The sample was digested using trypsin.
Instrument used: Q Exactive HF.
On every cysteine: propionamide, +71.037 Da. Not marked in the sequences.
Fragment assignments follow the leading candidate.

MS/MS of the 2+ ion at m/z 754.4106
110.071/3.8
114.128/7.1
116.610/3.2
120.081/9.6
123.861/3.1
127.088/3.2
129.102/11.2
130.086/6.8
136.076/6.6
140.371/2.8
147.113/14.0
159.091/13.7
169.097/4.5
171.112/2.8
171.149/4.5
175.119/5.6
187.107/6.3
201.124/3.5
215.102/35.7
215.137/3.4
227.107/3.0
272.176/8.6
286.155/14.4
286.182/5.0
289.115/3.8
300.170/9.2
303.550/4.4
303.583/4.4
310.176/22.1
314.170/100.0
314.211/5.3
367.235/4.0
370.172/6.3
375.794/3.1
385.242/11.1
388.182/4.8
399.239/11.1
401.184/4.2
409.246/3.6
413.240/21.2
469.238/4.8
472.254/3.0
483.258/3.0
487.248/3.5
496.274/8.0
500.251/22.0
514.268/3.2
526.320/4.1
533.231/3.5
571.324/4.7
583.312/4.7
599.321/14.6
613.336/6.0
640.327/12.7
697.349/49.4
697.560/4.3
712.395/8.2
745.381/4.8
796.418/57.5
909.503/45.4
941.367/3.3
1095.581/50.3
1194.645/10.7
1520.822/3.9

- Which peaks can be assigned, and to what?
  129.102  y1-H2O
130.086  y1-NH3
136.076  immonium Y
147.113  y1
159.091  immonium W
187.107  a2
215.102  b2
272.176  internal WI-CO
286.155  internal VW
289.115  internal GGSS
300.170  internal WI
310.176  y2
314.170  b3
385.242  a4
399.239  internal VWI
409.246  y3
413.240  b4
496.274  y4
500.251  internal DVVW
571.324  a5
583.312  y5
599.321  b5
640.327  y6
697.349  y7
712.395  b6
796.418  y8
909.503  y9
1095.581  y10
1194.645  y11

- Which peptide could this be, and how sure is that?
  VDVVWIVGGSSVYK
Certainty: 99%
Other possibilities: none found

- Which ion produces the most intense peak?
  The peak at m/z 314.170 comes from b3, that is, the first 3 residues (VDV), charge 1+.